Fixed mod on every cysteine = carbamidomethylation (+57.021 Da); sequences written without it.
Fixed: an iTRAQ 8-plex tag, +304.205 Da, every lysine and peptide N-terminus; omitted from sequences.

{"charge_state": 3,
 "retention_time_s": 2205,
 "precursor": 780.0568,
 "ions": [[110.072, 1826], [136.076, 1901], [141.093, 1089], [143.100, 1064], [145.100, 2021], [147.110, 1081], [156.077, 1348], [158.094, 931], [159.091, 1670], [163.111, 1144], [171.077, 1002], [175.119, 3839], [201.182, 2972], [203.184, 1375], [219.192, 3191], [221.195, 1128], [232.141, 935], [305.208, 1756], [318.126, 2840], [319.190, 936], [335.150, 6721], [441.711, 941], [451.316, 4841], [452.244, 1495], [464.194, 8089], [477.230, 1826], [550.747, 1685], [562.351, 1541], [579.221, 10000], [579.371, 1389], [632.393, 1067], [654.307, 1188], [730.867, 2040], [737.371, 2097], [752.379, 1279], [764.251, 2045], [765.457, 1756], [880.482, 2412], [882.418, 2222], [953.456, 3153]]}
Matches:
* M(+15.99)SDLDAM(+15.99)ATSVDWQK - 99%
Modified residues: oxidation on M1 and oxidation on M7
Molecular formula: C85[13C]14H160N24[15N]2O34S2
Calculated mass: 2337.1442 Da
Error: +1.9 ppm
Intensity explained: 24%
Bonds covered: 8 of 14
Protein: Putative beta-tubulin (C7M84_019241, A0A423SFE4)
Location: 611-625
Protein's organism: Penaeus vannamei
Neutral mass: 2337.149 Da
Residues whose order the peaks leave open: S2-D3, L4-D5, M7-V11
Interpreted peaks: 159.091 (immonium W) | 451.316 (y1) | 452.244 (b1) | 562.351 (y2-NH3) | 579.371 (y2) | 654.307 (b3) | 765.457 (y3) | 880.482 (y4) | 882.418 (b5) | 953.456 (b6)

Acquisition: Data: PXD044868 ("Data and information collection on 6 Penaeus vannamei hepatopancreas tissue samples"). Species of origin: Penaeus vannamei. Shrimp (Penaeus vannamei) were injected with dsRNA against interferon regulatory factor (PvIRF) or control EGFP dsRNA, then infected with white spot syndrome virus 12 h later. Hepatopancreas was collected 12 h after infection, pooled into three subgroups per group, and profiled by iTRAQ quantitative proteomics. The peptides result from digestion with trypsin. The instrument used was Q Exactive HF.